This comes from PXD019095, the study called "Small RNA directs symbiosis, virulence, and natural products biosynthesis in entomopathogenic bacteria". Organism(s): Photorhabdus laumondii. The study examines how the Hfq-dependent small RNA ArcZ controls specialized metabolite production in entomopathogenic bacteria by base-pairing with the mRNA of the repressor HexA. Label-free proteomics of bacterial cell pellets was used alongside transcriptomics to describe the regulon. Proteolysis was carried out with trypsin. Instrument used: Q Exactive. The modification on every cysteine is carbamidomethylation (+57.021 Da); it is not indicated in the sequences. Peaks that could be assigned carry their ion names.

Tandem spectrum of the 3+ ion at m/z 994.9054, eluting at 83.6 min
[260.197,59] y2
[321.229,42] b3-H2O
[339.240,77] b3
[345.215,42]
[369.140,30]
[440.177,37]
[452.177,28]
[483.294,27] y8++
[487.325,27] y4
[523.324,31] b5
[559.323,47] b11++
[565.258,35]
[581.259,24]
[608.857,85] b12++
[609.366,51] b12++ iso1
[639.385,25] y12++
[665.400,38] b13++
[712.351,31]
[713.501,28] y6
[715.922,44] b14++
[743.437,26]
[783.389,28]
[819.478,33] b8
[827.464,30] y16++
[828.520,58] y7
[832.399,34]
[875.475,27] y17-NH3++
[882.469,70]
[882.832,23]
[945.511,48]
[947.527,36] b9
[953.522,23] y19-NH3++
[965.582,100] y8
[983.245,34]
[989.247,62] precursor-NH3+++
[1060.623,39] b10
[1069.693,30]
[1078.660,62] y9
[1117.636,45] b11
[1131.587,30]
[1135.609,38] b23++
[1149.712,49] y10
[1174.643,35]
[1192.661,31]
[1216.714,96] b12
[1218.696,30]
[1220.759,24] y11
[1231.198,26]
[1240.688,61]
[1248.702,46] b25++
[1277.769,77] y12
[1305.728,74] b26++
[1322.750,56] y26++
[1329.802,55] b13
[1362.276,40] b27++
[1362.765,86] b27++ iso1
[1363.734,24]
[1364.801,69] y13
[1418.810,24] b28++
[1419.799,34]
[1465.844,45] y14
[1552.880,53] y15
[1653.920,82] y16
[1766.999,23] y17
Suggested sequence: KPLPSPAQQLGVITSTSGAALHDILNILK
Confidence in the match: firm
Mods: none
Formula: C134H228N36O40
Monoisotopic mass: 2981.6914 Da
Mass error: +1.0 ppm
Intensity explained: 72%
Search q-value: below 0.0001
Residues the ladder does not order: K1-L3, P4-S5, P6-Q8